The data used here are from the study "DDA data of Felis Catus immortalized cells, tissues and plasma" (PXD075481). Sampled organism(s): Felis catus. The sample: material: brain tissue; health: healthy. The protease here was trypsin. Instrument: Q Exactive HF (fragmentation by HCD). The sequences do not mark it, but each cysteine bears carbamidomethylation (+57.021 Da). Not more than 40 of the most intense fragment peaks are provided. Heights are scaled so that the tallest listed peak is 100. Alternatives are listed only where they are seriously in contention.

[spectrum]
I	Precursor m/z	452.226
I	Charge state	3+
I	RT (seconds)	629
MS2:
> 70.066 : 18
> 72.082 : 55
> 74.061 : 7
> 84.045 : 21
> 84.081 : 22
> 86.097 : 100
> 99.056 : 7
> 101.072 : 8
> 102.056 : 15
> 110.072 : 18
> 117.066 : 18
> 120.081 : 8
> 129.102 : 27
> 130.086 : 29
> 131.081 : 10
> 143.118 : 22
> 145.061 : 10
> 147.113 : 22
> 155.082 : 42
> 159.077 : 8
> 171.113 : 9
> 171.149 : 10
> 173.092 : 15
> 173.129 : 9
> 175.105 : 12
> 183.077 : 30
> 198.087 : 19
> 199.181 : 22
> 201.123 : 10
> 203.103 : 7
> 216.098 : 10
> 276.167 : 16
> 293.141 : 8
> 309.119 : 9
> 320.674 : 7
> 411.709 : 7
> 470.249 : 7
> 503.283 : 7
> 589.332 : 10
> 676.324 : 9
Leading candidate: EAGSAVEAHEQVK [90%]
Explained intensity: 47%
Bond coverage: 4 of 12
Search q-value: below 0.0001
From protein: Chondroitin sulfate proteoglycan 5 (CSPG5, A0ABI8AQI0)
Residues: 35-47
Taxon: Felis catus
Residues the ladder does not order: E1-A5, V6-A8, E10-V12
Peak annotations: 72.082 -> immonium V, 183.077 -> b_2-H2O, 130.086 -> y_1-NH3, 129.102 -> y_1-H2O, 147.113 -> y_1, 84.081 -> immonium K-NH3, 84.045 -> immonium E-H2O, 198.087 -> int AGS-H2O, 110.072 -> immonium H, 102.056 -> a_1, 173.092 -> a_2, 216.098 -> int AGS, 101.072 -> immonium Q, 411.709 -> y_7-H2O++, 470.249 -> y_8++, 503.283 -> y_4, 74.061 -> y_1++, 320.674 -> y_5++